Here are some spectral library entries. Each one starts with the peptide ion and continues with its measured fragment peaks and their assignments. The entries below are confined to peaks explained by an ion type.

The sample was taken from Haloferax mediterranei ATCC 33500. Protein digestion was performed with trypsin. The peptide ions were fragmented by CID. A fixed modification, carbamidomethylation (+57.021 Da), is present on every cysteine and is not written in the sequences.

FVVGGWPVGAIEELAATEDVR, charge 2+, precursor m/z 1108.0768
86.095 37 immonium L/I
159.092 21 immonium W
175.118 19 y1
389.214 18 y3
460.248 16 b5
619.304 41 y5
646.334 100 b6
690.338 36 y6
761.373 36 y7
785.410 38 y15++
985.016 22 y19++
985.505 29 y9-H2O
1132.539 31 y10
1373.676 16 y13
1569.808 71 y15
Match confidence: very strong

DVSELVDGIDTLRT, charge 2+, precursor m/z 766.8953
72.079 30 immonium V
86.097 85 immonium L/I
102.054 37 y1-H2O
187.107 45 a2
215.099 33 b2
217.083 38 SE internal
274.134 23 a3
276.164 59 y2
284.123 24 b3-H2O
302.130 24 b3
330.165 88 SEL internal
431.179 57 b4
544.261 62 b5
551.805 17 y10++
605.319 29 y5
643.332 40 b6
757.882 18 p-H2O++
890.455 100 y8
928.470 22 b9
989.525 60 y9
1102.604 49 y10
Match confidence: very strong